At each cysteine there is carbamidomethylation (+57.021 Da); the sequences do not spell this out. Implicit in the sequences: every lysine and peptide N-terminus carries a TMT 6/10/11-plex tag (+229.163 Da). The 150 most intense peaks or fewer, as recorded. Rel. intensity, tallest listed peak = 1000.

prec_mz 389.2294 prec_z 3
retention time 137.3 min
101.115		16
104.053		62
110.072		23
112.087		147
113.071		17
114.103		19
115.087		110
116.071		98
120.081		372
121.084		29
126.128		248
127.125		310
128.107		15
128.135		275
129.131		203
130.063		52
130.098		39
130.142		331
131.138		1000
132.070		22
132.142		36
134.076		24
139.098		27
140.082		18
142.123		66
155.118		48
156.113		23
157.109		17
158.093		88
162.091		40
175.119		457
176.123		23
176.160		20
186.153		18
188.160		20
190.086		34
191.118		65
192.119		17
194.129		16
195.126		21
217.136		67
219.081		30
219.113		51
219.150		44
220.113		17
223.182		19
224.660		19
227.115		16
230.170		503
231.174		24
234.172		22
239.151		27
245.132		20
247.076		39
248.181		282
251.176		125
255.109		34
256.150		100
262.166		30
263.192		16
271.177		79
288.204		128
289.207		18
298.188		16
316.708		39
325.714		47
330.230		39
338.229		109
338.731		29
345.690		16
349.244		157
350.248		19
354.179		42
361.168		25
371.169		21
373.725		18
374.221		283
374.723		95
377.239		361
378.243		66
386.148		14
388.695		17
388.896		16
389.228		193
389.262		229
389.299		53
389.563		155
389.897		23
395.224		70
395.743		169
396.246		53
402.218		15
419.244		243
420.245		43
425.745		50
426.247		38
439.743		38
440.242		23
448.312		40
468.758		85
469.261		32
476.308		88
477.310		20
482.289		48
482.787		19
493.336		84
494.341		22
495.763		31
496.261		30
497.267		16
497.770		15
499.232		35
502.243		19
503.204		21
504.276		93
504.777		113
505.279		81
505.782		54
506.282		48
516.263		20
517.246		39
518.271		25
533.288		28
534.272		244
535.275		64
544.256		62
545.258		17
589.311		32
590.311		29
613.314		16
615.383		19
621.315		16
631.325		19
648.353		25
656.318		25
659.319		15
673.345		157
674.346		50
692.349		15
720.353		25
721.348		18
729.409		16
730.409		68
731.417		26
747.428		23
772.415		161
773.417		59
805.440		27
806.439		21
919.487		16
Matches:
- FVRDMIR (0.99)
Modifications: only the fixed ones
Monoisotopic mass: 1164.6640 Da
Precursor error: +2.0 ppm
Matched intensity: 65%
Bonds covered: 6 of 6
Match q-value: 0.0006
Protein match: Large ribosomal subunit protein eL36 (Rpl36, P47964)
Protein positions: 39-45
Species: Mus musculus
Annotated peaks:
- 104.05: immonium M
- 112.09: immonium R-NH3
- 120.08: immonium F
- 121.08: immonium F isotope
- 126.13: reporter
- 127.13: reporter
- 128.14: reporter
- 129.13: reporter
- 130.14: reporter
- 131.14: reporter
- 132.14: reporter isotope
- 157.11: y1-H2O
- 158.09: y1-NH3
- 175.12: y1
- 176.12: y1 isotope
- 217.14: int. MI-CO
- 219.08: int. DM-CO
- 230.17: intact tag
- 231.17: intact tag isotope
- 245.13: int. MI
- 247.08: int. DM
- 271.18: y2-NH3
- 288.20: y2
- 289.21: y2 isotope
- 316.71: b3²⁺
- 345.69: y5²⁺
- 349.24: a1
- 350.25: a1 isotope
- 374.22: b4²⁺
- 374.72: b4²⁺ isotope
- 377.24: b1
- 378.24: b1 isotope
- 389.23: precursor³⁺
- 389.56: precursor³⁺ isotope
- 389.90: precursor³⁺ 2nd isotope
- 395.22: y6²⁺
- 402.22: y3-NH3
- 419.24: y3
- 420.25: y3 isotope
- 439.74: b5²⁺
- 440.24: b5²⁺ isotope
- 448.31: a2
- 476.31: b2
- 477.31: b2 isotope
- 502.24: int. VRDM
- 516.26: y4-H2O
- 517.25: y4-NH3
- 534.27: y4
- 535.28: y4 isotope
- 615.38: b3-NH3
- 673.35: y5-NH3
- 674.35: y5-NH3 isotope
- 730.41: b4-NH3
- 731.42: b4-NH3 isotope
- 772.42: y6-NH3
- 773.42: y6-NH3 isotope

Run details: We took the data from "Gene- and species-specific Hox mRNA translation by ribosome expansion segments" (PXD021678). Origin (species): Mus musculus. Sample conditions: strain: C3H/10T1/2; material: cell lysate; extract: 4xS1m aptamer RNA pulldown, RNase A eluate. Digestion enzyme: trypsin. MS2 spectra: HCD, acquired on LTQ Orbitrap Elite.